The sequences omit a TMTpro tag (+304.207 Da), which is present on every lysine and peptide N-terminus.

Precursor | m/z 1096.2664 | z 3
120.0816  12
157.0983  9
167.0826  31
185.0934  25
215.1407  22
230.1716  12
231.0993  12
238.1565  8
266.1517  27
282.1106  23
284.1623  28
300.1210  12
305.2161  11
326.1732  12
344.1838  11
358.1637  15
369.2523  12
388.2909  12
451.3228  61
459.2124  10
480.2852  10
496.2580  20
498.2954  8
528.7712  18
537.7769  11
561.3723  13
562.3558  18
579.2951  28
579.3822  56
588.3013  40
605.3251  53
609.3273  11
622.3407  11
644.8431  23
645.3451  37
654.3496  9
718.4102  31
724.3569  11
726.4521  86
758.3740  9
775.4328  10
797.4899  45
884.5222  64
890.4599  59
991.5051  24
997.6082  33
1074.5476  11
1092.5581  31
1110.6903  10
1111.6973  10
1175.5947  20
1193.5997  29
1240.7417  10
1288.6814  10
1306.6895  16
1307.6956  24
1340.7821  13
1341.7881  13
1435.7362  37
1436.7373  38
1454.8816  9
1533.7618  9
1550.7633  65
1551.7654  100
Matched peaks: 1551.77 (b12 isotope), 726.45 (y3), 1550.76 (b12), 884.52 (y5), 451.32 (y1), 890.46 (b6), 579.38 (y2), 605.33 (b3), 797.49 (y4), 588.30 (b3-NH3), 1436.74 (b11 isotope), 1435.74 (b11), 997.61 (y6), 1092.56 (b8), 167.08 (internal-PS-H2O), 718.41 (b4), 1193.60 (b9), 284.16 (internal-PSV), 266.15 (internal-PSV-H2O), 185.09 (internal-PS), 1307.70 (b10 isotope), 991.51 (b7), 282.11 (internal-DPS-H2O), 215.14 (internal-TL), 1175.59 (b9-H2O), 562.36 (y2-NH3), 1306.69 (b10), 358.16 (internal-LED), 1341.79 (y9 isotope), 561.37 (y2-H2O), 1340.78 (y9), 120.08 (imm. F), 300.12 (internal-DPS), 231.10 (internal-TE), 326.17 (internal-TLE-H2O), 1074.55 (b8-H2O), 305.22 (tag ion), 344.18 (internal-TLE), 459.21 (internal-TLED), 1288.68 (b10-H2O), 775.43 (b5), 1111.70 (y7 isotope), 1110.69 (y7), 157.10 (internal-PS-CO), 498.30 (internal-PSVIT)
Proposed sequence: GQDLGDTTTLEDPSVITEILSAFQK
Confidence in the match: 0.99
Modifications: only the fixed ones
Molecular formula: C132[13C]14H238N30[15N]4O50
Calculated monoisotopic mass: 3285.7477 Da
Precursor mass error: +9.0 ppm
Matched intensity: 83%
Organism: Mus musculus
Observed mass: 3285.777 Da
Residues the ladder does not order: G1-D3, P13-I16, T17-E18

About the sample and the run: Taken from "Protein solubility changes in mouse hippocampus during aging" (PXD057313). Organism(s): Mus musculus. The study examines how protein solubility changes in the mouse hippocampus during aging, profiling soluble and insoluble protein fractions. Samples from different ages and fractions were labelled with 18-plex TMT, pooled, and fractionated by basic pH reverse phase chromatography, so each run holds all conditions. Sample conditions: run type: fraction series; material: hippocampus; fraction: 9. Enzyme used for proteolysis: trypsin. Spectra from Orbitrap Exploris 480, fragmentation method HCD.